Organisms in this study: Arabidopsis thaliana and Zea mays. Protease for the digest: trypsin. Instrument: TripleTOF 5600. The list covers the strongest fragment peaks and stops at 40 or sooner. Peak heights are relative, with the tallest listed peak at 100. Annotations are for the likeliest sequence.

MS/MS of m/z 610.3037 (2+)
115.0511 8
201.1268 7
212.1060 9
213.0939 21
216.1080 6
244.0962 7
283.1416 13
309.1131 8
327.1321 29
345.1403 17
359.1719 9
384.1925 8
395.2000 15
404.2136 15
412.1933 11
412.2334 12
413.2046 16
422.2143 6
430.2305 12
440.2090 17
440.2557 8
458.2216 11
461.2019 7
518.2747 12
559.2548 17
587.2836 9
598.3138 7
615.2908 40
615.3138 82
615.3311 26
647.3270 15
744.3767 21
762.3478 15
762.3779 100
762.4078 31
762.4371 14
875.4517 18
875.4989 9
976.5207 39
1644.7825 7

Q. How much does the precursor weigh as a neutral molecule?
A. In daltons, 1218.593, from (m/z − 1.00728) × 2.

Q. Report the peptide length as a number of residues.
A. The peptide is 12 residues long.

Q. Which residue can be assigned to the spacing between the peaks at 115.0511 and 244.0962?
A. The spacing comes out at 129.0451. That corresponds to glutamate (E), residue mass 129.0426.

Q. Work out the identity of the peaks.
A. y4 (404.21), y5 +N (518.27), y6 +P (615.31), y7 +F (762.38), y8 +I (875.45), y9 +T (976.52), b2 +GG (115.05), b3 +E (244.10), b4 +T (345.14), b5 +I (458.22), y7-H2O (744.38), b4-H2O (327.13), b5-H2O (440.21), b6-H2O (587.28), a5 (430.23), int. PN (212.11), int. PNA (283.14), int. FPN (359.17)

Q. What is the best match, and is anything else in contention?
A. GGETIFPNAEGK
Certainty: confident

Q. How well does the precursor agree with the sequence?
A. Calc. m/z 610.3013, error +3.9 ppm.

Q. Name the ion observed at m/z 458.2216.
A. The ion b5 gives the peak at m/z 458.2216; it corresponds to the first 5 residues (GGETI), charge 1+.

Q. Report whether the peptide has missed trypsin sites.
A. None present.